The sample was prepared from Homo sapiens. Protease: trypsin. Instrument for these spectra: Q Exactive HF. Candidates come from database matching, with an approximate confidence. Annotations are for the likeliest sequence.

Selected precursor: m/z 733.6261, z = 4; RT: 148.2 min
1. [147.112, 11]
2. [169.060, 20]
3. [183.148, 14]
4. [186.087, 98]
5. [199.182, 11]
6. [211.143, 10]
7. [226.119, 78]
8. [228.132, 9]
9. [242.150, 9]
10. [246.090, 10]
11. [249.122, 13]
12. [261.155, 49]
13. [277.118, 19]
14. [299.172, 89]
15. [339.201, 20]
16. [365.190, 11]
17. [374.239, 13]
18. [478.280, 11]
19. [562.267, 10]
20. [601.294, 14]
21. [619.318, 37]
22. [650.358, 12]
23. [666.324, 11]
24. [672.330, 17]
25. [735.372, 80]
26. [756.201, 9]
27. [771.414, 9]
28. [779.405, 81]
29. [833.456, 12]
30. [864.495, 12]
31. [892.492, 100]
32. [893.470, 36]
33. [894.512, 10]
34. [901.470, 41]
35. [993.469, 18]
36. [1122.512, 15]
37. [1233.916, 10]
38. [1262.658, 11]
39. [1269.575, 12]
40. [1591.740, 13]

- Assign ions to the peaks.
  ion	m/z
y1	147.112
b3	228.132
y2	261.155
int(IPQ)	339.201
b4	365.190
y3	374.239
b5	478.280
int(PQIFD)	601.294
y5	619.318
b7	650.358
int(PQIFDA)	672.330
b8	779.405
y7	833.456
a9	864.495
b9	892.492
y8	993.469
y9	1122.512
y10	1269.575

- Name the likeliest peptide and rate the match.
  LGGHITAEIPQIFDAVFEC[+57.0215]TLNMINK
Match probability: 99%

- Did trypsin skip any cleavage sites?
  It has none.